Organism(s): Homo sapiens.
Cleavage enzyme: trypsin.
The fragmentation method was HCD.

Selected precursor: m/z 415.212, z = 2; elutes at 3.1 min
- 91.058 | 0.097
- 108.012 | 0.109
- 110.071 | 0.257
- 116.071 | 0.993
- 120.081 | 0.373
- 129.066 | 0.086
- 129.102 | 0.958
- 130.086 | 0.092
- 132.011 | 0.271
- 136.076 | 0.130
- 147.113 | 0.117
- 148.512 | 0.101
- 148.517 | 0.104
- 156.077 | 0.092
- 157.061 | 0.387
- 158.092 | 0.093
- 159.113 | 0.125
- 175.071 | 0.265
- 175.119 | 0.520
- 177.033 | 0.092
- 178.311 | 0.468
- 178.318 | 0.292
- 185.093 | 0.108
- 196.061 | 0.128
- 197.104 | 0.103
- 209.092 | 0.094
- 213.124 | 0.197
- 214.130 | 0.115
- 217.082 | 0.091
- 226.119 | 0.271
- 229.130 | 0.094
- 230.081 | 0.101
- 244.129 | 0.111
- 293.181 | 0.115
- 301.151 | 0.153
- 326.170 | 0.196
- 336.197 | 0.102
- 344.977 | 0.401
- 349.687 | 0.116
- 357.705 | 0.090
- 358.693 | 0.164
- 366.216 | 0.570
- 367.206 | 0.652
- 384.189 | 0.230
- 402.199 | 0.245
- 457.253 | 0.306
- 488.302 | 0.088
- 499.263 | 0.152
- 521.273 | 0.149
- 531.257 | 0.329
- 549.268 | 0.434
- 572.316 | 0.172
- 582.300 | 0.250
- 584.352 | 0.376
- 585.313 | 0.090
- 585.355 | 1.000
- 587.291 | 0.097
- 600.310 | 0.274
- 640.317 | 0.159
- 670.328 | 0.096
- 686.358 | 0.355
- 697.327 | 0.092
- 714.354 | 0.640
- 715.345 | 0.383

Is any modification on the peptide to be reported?
Negative.

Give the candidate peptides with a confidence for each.
GRPTSTNP
Est. probability: 95%

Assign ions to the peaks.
[(116.071, "y1"), (197.104, "b2-NH3"), (214.130, "b2"), (499.263, "b5"), (572.316, "a6"), (582.300, "b6-H2O"), (600.310, "b6"), (686.358, "a7"), (697.327, "b7-NH3"), (714.354, "b7")]

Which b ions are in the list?
b2, b5, b6 and b7.

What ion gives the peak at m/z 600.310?
mz=600.310; ion=b6; description=the first 6 residues (GRPTST), charge 1+

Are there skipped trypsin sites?
Count: 0.

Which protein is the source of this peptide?
Isocitrate dehydrogenase [NADP], mitochondrial (IDH2, P48735), residues 361 to 368.